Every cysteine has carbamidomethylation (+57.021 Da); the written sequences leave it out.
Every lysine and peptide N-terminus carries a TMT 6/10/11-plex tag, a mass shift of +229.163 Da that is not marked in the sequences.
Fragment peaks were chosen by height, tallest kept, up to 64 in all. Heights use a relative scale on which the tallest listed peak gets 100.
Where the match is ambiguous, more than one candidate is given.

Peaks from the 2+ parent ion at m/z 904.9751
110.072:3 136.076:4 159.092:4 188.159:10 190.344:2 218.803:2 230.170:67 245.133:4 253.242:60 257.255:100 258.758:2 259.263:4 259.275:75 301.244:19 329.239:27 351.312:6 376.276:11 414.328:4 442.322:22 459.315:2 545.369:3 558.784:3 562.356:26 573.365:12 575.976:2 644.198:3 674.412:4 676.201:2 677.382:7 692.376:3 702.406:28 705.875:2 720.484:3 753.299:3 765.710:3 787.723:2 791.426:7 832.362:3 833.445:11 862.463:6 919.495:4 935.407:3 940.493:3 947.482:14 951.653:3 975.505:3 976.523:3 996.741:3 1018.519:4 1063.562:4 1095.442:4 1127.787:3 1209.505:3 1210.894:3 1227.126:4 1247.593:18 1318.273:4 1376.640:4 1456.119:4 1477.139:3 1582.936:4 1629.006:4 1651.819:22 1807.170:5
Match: VLMEMNANDWK
Estimated confidence: 99%
Mods: only the fixed ones
Elemental formula: C74[13C]8H131N17[15N]2O22S2
Calculated mass: 1807.9367 Da
Precursor error: -0.6 ppm
Explained intensity: 43%
Bonds covered: 10 of 10
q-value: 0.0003
Precursor neutral mass: 1807.936 Da
Order not shown by the fragments: none
Identified fragments: 159.09 -> imm W, 230.17 -> whole tag, 301.24 -> a1, 329.24 -> b1, 376.28 -> y1, 414.33 -> a2, 442.32 -> b2, 545.37 -> a3, 562.36 -> y2, 573.37 -> b3, 674.41 -> a4, 677.38 -> y3, 702.41 -> b4, 791.43 -> y4, 833.45 -> b5, 862.46 -> y5, 919.50 -> a6, 947.48 -> b6, 1018.52 -> b7, 1247.59 -> b9

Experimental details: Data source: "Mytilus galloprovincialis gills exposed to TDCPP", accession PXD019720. The sample material stems from Mytilus galloprovincialis. Sample conditions: run type: fraction series; material: gills; mixed conditions: control, solvent control (acetone) and TDCPP 10 µg/L at 7 and 28 days; extract: high pH reversed-phase peptide fraction; fraction: fraction 6. Enzymatic digestion was performed using trypsin. MS instrument: LTQ Orbitrap Elite.